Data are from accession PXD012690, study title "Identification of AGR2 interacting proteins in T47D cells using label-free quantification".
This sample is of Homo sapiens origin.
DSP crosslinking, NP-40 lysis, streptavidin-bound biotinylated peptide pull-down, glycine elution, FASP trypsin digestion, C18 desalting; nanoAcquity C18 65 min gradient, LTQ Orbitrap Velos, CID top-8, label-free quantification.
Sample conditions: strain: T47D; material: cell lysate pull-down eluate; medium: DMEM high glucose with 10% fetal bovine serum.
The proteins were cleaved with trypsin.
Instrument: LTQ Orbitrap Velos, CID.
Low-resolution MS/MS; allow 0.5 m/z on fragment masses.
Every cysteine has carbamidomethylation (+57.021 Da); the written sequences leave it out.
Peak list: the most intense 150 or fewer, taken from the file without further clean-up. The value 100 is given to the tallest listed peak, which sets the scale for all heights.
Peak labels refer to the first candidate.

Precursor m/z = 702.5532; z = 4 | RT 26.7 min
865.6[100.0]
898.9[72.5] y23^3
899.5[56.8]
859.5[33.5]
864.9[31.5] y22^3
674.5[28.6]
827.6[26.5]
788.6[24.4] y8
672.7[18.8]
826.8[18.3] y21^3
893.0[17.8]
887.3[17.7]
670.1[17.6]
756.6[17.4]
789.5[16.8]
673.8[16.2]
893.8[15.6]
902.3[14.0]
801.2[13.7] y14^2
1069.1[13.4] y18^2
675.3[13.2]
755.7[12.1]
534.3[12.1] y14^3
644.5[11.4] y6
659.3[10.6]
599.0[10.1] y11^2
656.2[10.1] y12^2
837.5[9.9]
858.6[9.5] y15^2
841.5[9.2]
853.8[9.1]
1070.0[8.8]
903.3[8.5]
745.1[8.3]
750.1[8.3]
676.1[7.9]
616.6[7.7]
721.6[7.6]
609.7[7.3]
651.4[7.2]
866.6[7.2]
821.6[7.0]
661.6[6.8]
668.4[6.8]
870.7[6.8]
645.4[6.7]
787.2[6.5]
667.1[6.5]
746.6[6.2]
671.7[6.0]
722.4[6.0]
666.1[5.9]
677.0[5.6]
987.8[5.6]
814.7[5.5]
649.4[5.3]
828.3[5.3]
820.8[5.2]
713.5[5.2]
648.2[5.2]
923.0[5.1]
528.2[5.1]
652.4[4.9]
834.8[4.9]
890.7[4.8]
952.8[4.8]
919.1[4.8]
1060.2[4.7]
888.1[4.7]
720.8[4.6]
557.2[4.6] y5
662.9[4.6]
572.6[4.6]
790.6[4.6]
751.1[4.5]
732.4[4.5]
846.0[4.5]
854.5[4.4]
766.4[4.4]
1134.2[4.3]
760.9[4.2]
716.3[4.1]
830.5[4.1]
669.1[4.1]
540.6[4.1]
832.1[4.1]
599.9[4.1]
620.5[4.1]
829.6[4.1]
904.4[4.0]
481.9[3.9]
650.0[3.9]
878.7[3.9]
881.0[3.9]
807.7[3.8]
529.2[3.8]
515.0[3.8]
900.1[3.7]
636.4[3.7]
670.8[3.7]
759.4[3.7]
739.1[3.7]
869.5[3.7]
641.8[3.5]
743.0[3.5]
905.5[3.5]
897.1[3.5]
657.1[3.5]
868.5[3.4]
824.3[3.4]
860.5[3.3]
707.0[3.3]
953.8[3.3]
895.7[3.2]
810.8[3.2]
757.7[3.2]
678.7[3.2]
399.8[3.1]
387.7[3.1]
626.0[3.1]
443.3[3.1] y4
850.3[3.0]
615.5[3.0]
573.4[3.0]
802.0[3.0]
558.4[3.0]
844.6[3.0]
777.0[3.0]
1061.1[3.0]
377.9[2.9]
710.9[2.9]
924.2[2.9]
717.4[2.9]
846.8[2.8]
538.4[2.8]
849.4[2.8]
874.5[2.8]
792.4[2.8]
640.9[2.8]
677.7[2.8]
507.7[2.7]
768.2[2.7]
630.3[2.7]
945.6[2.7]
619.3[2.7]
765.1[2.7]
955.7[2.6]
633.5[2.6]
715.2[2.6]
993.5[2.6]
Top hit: ITDNVKYEEDCEDRHDGSSNGNPR
Probability correct: 0.99
Other possibilities: none close
Protein match: Transcription factor AP-2 gamma (TFAP2C, Q92754); Protein positions: 5-28